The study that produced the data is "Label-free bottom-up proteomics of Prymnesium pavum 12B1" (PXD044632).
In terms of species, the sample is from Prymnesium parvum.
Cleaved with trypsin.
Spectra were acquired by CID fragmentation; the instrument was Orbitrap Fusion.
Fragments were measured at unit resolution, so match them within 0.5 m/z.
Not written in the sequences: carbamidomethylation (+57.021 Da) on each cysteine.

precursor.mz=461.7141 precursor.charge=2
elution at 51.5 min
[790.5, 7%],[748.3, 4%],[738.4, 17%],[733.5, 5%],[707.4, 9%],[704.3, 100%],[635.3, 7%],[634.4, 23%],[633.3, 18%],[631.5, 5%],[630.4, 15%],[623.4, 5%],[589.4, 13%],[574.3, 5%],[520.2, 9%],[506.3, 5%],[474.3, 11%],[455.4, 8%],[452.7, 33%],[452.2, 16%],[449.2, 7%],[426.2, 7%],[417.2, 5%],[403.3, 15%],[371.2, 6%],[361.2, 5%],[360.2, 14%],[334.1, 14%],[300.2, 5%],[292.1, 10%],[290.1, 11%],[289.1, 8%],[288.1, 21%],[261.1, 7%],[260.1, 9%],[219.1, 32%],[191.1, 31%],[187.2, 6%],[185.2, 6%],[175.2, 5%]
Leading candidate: AFDDALDR [very high, 99%]
Molecular formula: C39H59N11O15
Calculated mass: 921.4192 Da
Bond coverage: 7 of 7
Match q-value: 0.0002
Organism: Prymnesium parvum
Measured neutral mass: 921.414 Da
Stretches of unproven order: none
Assignments: 704.3 [y6], 452.7 [precursor-H2O++], 219.1 [b2], 191.1 [a2], 633.3 [b6], 403.3 [y3], 334.1 [b3], 589.4 [y5], 474.3 [y4], 290.1 [y2], 520.2 [b5], 426.2 [y7++], 449.2 [b4], 175.2 [y1], 417.2 [y7-H2O++], 748.3 [b7]